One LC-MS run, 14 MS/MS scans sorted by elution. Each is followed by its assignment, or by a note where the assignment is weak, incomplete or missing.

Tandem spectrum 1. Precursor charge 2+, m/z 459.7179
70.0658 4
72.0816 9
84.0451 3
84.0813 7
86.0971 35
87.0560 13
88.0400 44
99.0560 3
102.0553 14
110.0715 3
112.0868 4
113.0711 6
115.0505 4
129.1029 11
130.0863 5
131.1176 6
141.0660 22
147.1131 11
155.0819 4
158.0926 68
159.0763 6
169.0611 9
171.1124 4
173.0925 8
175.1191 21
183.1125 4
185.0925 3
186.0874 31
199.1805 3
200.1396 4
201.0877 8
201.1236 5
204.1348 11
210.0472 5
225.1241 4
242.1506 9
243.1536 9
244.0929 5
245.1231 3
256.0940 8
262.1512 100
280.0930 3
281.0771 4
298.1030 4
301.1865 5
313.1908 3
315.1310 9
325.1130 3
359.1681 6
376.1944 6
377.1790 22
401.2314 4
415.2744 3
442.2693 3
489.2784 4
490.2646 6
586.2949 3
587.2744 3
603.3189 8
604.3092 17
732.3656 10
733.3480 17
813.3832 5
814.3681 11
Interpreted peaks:
84.0451 → imm E-18
86.0971 → imm L/I
87.0560 → a1
102.0553 → imm E
112.0868 → imm R-17
158.0926 → a2
169.0611 → b2-17
173.0925 → internal-AE-28
175.1191 → y1
186.0874 → b2
201.0877 → internal-AE
244.0929 → internal-EN
245.1231 → y2-17
262.1512 → y2
298.1030 → b3-17
315.1310 → b3
359.1681 → y3-18
377.1790 → y3
490.2646 → y4
586.2949 → y5-18
587.2744 → y5-17
604.3092 → y5
733.3480 → y6
Peptide: NAENIN[Deamidated]SR (prob. 0.95)
PTMs: deamidation on N6
Explained intensity: 59%
Cleavages seen: 6 of 7
Precursor neutral mass: 917.421 Da

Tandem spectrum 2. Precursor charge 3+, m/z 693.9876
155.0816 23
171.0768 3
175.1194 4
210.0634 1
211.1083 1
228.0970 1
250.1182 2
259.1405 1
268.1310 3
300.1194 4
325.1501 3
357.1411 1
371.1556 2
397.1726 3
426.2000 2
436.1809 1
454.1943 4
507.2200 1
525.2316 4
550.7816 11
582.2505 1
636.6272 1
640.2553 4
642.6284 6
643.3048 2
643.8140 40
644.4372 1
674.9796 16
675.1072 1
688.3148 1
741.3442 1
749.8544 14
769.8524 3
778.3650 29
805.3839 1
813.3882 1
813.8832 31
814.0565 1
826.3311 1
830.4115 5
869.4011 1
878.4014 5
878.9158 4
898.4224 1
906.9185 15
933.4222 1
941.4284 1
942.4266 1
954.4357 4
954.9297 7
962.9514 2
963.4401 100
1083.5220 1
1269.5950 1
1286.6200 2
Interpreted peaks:
155.0816 → b2
171.0768 → internal-P[Oxidation]G
175.1194 → y1
211.1083 → internal-PP[Oxidation]
250.1182 → b3-18
259.1405 → y2-17
268.1310 → b3
300.1194 → internal-P[Oxidation]GE
325.1501 → b4
371.1556 → internal-P[Oxidation]GEA
397.1726 → internal-PP[Oxidation]GE
426.2000 → a5
436.1809 → b5-18
454.1943 → b5
507.2200 → b6-18
525.2316 → b6
550.7816 → y11^2+
582.2505 → b7
642.6284 → y20^3+
643.8140 → y13^2+
674.9796 → y21^3+
688.3148 → prec-17^3+
741.3442 → y15-17^2+
749.8544 → y15^2+
769.8524 → y16-17^2+
778.3650 → y16^2+
813.3882 → y8-17
813.8832 → y17^2+
830.4115 → y8
869.4011 → y18-18^2+
878.4014 → y18^2+
906.9185 → y19^2+
954.4357 → y20-18^2+
954.9297 → y20-17^2+
963.4401 → y20^2+
1083.5220 → y11-17
1269.5950 → y13-17
1286.6200 → y13
Peptide: GPP[Oxidation]GEAGPDGEGGRP[Oxidation]GQAGQTR (prob. 0.40)
Precursor neutral mass: 2078.941 Da

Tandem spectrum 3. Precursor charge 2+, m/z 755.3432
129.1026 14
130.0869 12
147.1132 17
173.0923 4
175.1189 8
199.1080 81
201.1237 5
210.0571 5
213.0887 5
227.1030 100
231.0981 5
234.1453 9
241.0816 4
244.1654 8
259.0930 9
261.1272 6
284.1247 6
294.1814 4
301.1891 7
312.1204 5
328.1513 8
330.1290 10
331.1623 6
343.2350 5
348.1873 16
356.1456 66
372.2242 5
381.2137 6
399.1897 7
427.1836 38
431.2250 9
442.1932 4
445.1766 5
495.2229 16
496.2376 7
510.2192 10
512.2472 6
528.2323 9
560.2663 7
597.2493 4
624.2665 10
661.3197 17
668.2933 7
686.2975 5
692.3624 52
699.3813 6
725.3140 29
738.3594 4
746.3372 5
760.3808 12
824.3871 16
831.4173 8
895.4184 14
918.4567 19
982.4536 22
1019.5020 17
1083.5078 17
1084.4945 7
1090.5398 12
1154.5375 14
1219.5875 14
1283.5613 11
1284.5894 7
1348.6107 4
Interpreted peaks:
129.1026 → y1-18
130.0869 → y1-17
147.1132 → y1
173.0923 → internal-AT
199.1080 → a2
201.1237 → internal-VT
213.0887 → internal-TE-18
227.1030 → b2
231.0981 → internal-TE
234.1453 → y2
241.0816 → internal-EE-18
259.0930 → internal-EE
312.1204 → internal-EEA-18
328.1513 → a3
330.1290 → internal-EEA
331.1623 → y3-17
348.1873 → y3
356.1456 → b3
399.1897 → a4
427.1836 → b4
431.2250 → y4-64
495.2229 → y4
510.2192 → b5-18
528.2323 → b5
560.2663 → y5-64
597.2493 → b6-18
624.2665 → y5
661.3197 → y6-64
668.2933 → b7-18
686.2975 → b7
725.3140 → y6
746.3372 → prec-18^2+
760.3808 → y7-64
824.3871 → y7
831.4173 → y8-64
895.4184 → y8
918.4567 → y9-64
982.4536 → y9
1019.5020 → y10-64
1083.5078 → y10
1090.5398 → y11-64
1154.5375 → y11
1219.5875 → y12-64
Peptide: PEEATSAVTEM[Oxidation]NSK (prob. 0.99)
PTMs: oxidation on M11
Explained intensity: 80%
Cleavages seen: 12 of 13
Precursor neutral mass: 1508.672 Da

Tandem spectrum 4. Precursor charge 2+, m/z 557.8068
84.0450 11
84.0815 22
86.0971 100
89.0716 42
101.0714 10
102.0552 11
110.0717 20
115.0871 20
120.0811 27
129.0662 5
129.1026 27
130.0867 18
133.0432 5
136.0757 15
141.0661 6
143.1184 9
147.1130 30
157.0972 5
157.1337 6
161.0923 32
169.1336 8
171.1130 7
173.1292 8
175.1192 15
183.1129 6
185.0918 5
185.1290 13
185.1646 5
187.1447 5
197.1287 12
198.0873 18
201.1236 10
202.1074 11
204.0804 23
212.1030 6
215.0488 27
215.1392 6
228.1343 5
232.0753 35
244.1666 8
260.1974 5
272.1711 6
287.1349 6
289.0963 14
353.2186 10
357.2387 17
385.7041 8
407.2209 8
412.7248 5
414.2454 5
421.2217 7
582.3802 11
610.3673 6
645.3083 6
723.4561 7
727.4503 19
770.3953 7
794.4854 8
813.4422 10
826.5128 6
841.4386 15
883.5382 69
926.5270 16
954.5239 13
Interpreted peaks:
86.0971 → imm L/I
133.0432 → imm C(cam)
161.0923 → y2
204.0804 → a2
232.0753 → b2
289.0963 → b3
414.2454 → internal-GVTR
421.2217 → b8^2+
645.3083 → b6
727.4503 → y7
813.4422 → a8
826.5128 → y8
841.4386 → b8
883.5382 → y9
926.5270 → a9
954.5239 → b9
Peptide: AC[Carbamidomethyl]GVTRPVIAA (prob. 0.99)
PTMs: carbamidomethylation on C2
Explained intensity: 40%
Cleavages seen: 6 of 10
Precursor neutral mass: 1113.599 Da

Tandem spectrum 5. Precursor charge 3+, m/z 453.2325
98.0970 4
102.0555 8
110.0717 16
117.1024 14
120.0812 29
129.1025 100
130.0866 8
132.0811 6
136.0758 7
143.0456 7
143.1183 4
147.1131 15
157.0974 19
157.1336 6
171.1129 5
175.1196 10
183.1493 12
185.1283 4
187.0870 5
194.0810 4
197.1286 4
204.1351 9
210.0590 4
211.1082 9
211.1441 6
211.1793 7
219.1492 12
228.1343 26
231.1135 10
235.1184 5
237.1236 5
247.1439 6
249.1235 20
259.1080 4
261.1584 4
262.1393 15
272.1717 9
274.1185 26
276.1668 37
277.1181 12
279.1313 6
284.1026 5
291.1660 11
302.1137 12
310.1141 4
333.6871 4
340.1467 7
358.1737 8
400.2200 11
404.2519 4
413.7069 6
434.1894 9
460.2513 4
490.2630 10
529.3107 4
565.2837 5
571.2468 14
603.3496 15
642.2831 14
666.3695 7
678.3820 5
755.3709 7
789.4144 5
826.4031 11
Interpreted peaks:
175.1196 → y1
358.1737 → b4
460.2513 → y4
755.3709 → b9
826.4031 → b10
Peptide: TANATAAPGAADGLR at M+1 (prob. 0.25); else TYNYNVLM[Oxidation]VPK (prob. 0.20)
Different peptides fit this precursor.
Precursor neutral mass: 1356.676 Da (M+1 peak)

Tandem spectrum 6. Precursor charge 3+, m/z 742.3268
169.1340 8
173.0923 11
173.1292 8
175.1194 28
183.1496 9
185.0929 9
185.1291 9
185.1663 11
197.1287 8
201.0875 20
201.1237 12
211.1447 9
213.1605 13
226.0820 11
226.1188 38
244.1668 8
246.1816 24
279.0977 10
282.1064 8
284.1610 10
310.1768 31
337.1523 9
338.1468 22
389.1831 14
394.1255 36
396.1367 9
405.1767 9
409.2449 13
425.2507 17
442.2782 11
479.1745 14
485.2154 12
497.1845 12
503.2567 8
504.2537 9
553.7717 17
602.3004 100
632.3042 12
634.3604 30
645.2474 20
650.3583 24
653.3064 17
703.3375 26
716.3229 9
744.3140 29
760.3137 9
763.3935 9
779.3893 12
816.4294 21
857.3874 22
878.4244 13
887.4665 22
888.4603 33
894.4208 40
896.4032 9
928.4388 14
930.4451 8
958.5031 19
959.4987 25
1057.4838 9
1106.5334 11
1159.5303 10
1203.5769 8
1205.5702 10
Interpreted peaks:
173.0923 → a2
201.0875 → b2
246.1816 → y2
338.1468 → b3
405.1767 → internal-P[Oxidation]QY
409.2449 → y3
485.2154 → b4
645.2474 → b5
650.3583 → y5
716.3229 → a6
744.3140 → b6
779.3893 → y6
894.4208 → y7
928.4388 → b8
1057.4838 → b9
Peptide: EAHFC[Carbamidomethyl]VLAENC[Carbamidomethyl]DEP[Oxidation]QYVK (prob. 0.65)
Precursor neutral mass: 2223.959 Da

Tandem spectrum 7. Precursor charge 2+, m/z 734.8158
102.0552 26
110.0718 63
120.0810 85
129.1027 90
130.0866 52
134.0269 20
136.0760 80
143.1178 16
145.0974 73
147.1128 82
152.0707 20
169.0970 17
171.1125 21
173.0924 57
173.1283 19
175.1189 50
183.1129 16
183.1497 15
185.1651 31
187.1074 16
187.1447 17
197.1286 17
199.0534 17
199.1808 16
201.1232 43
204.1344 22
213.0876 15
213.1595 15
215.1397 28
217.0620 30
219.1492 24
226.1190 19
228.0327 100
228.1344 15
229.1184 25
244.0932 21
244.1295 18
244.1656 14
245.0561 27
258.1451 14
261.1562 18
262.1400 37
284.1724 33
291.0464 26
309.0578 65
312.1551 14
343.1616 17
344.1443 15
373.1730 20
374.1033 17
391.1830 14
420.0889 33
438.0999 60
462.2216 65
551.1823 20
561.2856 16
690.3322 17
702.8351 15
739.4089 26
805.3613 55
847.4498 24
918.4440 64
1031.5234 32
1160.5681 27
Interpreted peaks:
102.0552 → imm E
129.1027 → y1-18
130.0866 → y1-17
147.1128 → y1
244.1295 → y2-18
262.1400 → y2
344.1443 → internal-DEV
373.1730 → y3-18
391.1830 → y3
462.2216 → y4
561.2856 → y5
690.3322 → y6
805.3613 → y7
918.4440 → y8
1031.5234 → y9
1160.5681 → y10
Peptide: C[Carbamidomethyl]M[Oxidation]ELIDEVAEDK at M+1 (prob. 0.90)
PTMs: carbamidomethylation on C1 and oxidation on M2
Explained intensity: 30%
Cleavages seen: 10 of 11
Precursor neutral mass: 1467.617 Da (M+1 peak)

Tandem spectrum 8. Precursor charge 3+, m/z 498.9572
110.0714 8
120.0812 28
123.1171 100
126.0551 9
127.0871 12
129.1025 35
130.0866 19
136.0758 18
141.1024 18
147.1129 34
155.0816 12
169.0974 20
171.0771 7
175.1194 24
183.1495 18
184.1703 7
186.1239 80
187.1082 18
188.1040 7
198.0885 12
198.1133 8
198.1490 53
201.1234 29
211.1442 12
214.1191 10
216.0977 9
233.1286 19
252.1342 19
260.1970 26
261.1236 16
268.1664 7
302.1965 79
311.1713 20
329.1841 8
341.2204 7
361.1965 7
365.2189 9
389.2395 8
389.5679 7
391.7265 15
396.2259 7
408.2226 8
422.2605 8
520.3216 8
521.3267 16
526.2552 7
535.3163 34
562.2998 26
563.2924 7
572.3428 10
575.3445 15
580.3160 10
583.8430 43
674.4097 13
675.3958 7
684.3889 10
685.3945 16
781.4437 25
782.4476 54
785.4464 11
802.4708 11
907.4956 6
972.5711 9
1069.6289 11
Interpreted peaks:
129.1025 → y1-18
130.0866 → y1-17
147.1129 → y1
188.1040 → a2
198.0885 → b2-18
216.0977 → b2
252.1342 → internal-PPG
260.1970 → y2
268.1664 → internal-PGI
311.1713 → b3-18
329.1841 → b3
341.2204 → internal-IQV
365.2189 → internal-LPPG
389.2395 → y3
396.2259 → internal-PGIQ
408.2226 → b4-18
535.3163 → y9^2+
562.2998 → b6-18
575.3445 → y4
583.8430 → y10^2+
674.4097 → y5
785.4464 → y6-17
802.4708 → y6
972.5711 → y8
1069.6289 → y9
Peptide: QSLPPGIQVK[Carboxymethyl]ELK (prob. 0.75)
Precursor neutral mass: 1493.850 Da

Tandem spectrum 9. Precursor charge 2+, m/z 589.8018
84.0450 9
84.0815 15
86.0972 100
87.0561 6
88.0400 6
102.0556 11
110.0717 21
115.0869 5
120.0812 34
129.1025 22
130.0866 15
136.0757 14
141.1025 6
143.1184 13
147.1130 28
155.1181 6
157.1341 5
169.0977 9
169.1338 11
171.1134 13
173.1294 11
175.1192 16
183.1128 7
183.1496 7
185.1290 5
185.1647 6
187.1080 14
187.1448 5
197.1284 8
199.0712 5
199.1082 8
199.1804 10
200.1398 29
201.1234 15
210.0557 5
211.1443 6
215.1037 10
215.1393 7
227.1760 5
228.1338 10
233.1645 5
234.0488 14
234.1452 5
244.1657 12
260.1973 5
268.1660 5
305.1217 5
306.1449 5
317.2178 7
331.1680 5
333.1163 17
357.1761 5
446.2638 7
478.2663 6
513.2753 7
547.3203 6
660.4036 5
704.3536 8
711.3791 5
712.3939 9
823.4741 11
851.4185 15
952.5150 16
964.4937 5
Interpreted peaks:
84.0450 → imm E-18
84.0815 → imm K-17
86.0972 → imm L/I
88.0400 → imm D
102.0556 → imm E
120.0812 → imm F
129.1025 → y1-18
130.0866 → y1-17
147.1130 → y1
187.1080 → a2
215.1037 → b2
260.1973 → y2
317.2178 → y3
446.2638 → y4
704.3536 → y6
851.4185 → y7
964.4937 → y8
Peptide: VDIFEEEGLK (prob. 0.99)
PTMs: none
Explained intensity: 43%
Cleavages seen: 7 of 9
Precursor neutral mass: 1177.589 Da

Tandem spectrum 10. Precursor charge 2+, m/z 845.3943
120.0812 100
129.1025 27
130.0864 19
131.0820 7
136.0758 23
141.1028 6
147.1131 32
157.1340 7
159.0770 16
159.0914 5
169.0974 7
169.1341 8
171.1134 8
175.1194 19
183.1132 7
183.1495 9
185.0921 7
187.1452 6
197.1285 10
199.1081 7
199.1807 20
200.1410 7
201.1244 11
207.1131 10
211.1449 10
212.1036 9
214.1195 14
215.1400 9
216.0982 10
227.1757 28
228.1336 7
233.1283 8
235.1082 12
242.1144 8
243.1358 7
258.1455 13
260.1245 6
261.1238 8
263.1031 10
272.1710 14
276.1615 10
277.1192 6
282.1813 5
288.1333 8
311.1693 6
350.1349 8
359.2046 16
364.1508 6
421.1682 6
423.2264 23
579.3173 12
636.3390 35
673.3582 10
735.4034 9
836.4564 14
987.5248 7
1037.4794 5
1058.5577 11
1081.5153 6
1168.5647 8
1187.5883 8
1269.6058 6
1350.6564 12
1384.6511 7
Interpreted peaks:
120.0812 → imm F
129.1025 → y1-18
130.0864 → y1-17
131.0820 → a2
147.1131 → y1
159.0770 → b2
159.0914 → imm W
183.1132 → internal-TV-18
201.1244 → internal-TV
207.1131 → internal-SF-28
214.1195 → internal-VGG
216.0982 → internal-TN
235.1082 → internal-SF
258.1455 → y2-18
263.1031 → internal-FD
277.1192 → internal-FE
288.1333 → b3-18
350.1349 → internal-SFD
359.2046 → y7-18^2+
364.1508 → internal-FDT
421.1682 → b4
423.2264 → y3
579.3173 → y5
636.3390 → y6
735.4034 → y7
836.4564 → y8
1168.5647 → y10
1269.6058 → y11
1384.6511 → y12
Peptide: ASFDTNW[Dioxidation]TVGGVFEK (prob. 0.90)
PTMs: dioxidation on W7
Explained intensity: 58%
Cleavages seen: 10 of 14
Precursor neutral mass: 1688.774 Da

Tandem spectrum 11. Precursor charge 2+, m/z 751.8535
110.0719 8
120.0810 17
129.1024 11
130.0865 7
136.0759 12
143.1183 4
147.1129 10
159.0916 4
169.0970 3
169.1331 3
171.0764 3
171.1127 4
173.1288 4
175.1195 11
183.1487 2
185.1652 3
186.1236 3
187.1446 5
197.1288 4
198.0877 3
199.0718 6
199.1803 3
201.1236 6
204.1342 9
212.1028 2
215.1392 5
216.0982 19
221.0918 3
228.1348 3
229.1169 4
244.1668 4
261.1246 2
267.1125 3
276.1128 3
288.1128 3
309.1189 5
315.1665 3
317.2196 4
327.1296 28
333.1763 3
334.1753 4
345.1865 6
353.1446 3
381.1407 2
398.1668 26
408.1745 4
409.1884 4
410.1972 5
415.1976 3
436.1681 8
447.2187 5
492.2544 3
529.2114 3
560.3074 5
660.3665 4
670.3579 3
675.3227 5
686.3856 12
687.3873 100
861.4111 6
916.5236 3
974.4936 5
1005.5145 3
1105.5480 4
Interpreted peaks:
129.1024 → y1-18
130.0865 → y1-17
147.1129 → y1
159.0916 → imm W
171.0764 → a2
186.1236 → y2-18
199.0718 → b2
204.1342 → y2
309.1189 → b3-18
315.1665 → y3-18
327.1296 → b3
333.1763 → y3
381.1407 → b4-17
398.1668 → b4
415.1976 → internal-LWD
447.2187 → y4
529.2114 → b5
560.3074 → y5
675.3227 → y6
861.4111 → y7
974.4936 → y8
Peptide: [Delta:H(2)C(2)]-DGQAMLWDLNEGK (prob. 0.85)
PTMs: an acetaldehyde adduct on the N-terminus
Explained intensity: 33%
Cleavages seen: 11 of 12
Precursor neutral mass: 1501.692 Da

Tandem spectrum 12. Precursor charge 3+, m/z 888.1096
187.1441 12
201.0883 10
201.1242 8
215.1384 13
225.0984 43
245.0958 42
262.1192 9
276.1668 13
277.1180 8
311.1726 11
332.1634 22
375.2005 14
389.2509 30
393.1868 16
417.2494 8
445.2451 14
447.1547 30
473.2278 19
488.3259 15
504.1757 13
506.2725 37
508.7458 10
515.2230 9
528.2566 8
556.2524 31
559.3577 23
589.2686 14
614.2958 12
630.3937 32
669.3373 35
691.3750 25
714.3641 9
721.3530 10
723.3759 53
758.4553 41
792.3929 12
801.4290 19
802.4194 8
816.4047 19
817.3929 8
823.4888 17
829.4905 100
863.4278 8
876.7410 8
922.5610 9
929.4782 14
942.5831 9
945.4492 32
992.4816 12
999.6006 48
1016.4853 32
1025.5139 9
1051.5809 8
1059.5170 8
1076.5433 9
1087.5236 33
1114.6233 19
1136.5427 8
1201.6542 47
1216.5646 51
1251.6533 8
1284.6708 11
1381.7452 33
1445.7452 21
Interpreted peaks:
187.1441 → internal-LT-28
201.0883 → internal-EA
215.1384 → internal-LT
225.0984 → b2
245.0958 → internal-PM[Oxidation]
276.1668 → y2
277.1180 → internal-FE
332.1634 → internal-PAY
389.2509 → y3
393.1868 → b4
445.2451 → internal-PAYI
447.1547 → internal-PM[Oxidation]SD
473.2278 → b8^2+
504.1757 → internal-PM[Oxidation]SDG
508.7458 → b9^2+
528.2566 → a5
556.2524 → b5
559.3577 → y5
630.3937 → y6
669.3373 → b6
691.3750 → y14-64^2+
714.3641 → y14-18^2+
721.3530 → internal-PAYIFE
723.3759 → y14^2+
758.4553 → y7
816.4047 → b7
829.4905 → y8
942.5831 → y9
945.4492 → b8
999.6006 → y10
1016.4853 → b9
1087.5236 → b10
1114.6233 → y11
1201.6542 → y12
1216.5646 → b11
1381.7452 → y14-64
1445.7452 → y14
Peptide: SHPAYIFEAAEPM[Oxidation]SDGIAQAAVLTR at M+1 (prob. 0.80); else SHPAYIFEAAEP[Oxidation]MSDGIAQAAVLTR at M+1 (prob. 0.20)
Positional isomers that this scan does not fully resolve.
Precursor neutral mass: 2661.307 Da (M+1 peak)

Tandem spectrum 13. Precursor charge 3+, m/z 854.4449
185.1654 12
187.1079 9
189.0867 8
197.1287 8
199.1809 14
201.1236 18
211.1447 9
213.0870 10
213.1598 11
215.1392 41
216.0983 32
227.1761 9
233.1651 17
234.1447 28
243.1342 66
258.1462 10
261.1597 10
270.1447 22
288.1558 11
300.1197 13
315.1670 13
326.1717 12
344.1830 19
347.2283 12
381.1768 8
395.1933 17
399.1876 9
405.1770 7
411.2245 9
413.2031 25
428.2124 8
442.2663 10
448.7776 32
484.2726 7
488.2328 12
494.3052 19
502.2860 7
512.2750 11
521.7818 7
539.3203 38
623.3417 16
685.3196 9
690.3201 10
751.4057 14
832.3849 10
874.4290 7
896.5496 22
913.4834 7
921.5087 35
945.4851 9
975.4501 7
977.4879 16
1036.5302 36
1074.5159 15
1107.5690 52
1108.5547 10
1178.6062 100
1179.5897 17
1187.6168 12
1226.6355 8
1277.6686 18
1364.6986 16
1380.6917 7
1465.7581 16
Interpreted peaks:
233.1651 → a2
261.1597 → b2
442.2663 → y4
521.7818 → y10^2+
539.3203 → y5
1108.5547 → b22^2+
1226.6355 → y12
Peptide: FLPPPGHFGPMGVPSPYGSVPPPTK at M+1 (prob. 0.70)
Precursor neutral mass: 2560.313 Da (M+1 peak)

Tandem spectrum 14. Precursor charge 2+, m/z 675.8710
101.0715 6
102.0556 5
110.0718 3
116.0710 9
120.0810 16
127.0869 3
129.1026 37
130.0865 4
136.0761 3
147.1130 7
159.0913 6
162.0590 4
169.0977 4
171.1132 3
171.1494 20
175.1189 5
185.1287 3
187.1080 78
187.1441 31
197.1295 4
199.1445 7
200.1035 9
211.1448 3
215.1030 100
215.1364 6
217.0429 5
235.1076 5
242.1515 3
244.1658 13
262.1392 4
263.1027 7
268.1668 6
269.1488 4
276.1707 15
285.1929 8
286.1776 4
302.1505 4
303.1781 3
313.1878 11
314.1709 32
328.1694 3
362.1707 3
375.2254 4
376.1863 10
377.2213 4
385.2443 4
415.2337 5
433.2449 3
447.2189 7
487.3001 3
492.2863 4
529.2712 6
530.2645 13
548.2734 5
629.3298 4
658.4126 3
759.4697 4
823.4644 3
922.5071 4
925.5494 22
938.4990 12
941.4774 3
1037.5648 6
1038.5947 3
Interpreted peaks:
116.0710 → y1
120.0810 → imm F
171.1494 → internal-VV-28
185.1287 → internal-LA
187.1080 → a2
199.1445 → internal-VV
215.1030 → b2
235.1076 → internal-N[Deamidated]F-28
244.1658 → y2
263.1027 → internal-N[Deamidated]F
276.1707 → internal-FK
286.1776 → a3
314.1709 → b3
362.1707 → internal-VN[Deamidated]F
376.1863 → internal-N[Deamidated]FL
377.2213 → internal-TFK
433.2449 → internal-FLAT
492.2863 → y4
823.4644 → y7
938.4990 → y8
1037.5648 → y9
Peptide: DVVVN[Deamidated]FLATFKP (prob. 0.98)
PTMs: deamidation on N5
Explained intensity: 56%
Cleavages seen: 7 of 11
Precursor neutral mass: 1349.727 Da

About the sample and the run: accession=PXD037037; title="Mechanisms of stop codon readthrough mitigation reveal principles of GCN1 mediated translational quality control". Organisms in this study: Caenorhabditis elegans and Homo sapiens. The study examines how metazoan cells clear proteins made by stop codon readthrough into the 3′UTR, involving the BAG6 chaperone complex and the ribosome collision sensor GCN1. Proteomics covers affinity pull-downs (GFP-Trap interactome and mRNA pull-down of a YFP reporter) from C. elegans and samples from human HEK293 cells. Proteolysis: trypsin. Setup: Q Exactive HF, HCD.